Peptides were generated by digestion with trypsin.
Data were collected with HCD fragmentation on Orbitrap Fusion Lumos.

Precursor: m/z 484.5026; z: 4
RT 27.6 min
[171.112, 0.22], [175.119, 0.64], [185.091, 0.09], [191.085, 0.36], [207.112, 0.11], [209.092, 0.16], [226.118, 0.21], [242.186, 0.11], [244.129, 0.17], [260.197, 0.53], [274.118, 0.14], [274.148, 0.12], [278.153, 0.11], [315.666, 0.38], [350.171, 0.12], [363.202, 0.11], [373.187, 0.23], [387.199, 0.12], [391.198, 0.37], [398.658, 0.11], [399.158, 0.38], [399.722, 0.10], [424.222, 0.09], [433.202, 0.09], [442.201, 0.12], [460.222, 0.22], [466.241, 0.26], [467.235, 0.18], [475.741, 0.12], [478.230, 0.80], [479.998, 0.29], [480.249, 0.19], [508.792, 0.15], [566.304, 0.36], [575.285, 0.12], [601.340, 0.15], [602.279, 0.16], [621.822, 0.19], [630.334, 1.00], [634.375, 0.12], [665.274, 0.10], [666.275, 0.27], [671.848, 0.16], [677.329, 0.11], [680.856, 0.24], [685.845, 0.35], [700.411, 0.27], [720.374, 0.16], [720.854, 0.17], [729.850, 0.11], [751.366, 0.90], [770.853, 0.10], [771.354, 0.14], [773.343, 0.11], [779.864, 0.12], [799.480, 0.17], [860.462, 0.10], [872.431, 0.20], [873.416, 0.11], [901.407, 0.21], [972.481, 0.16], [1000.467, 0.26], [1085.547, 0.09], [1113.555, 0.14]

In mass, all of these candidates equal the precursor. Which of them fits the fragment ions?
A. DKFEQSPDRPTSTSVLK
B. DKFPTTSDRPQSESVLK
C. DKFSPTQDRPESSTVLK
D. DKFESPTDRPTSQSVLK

Option C: DKFSPTQDRPESSTVLK. b and y ions that find a matching peak: 4 for A, 4 for B, 11 for C and 3 for D.

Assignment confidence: high
Fragment ions: 260.197: y2, 634.375: y6, 860.462: y8, 508.792: y9++, 566.304: y10++, 630.334: y11++, 680.856: y12++, 244.129: b2, 391.198: b3, 478.230: b4, 575.285: b5, 242.186: y2-H2O, 621.822: y11-NH3++, 671.848: y12-H2O++, 720.374: y13-H2O++, 226.118: b2-H2O, 373.187: b3-H2O, 460.222: b4-H2O, 901.407: b8-H2O, 779.864: b14-H2O++, 363.202: a3, 479.998: precursor-H2O++++, 480.249: precursor-NH3++++, 185.091: SP internal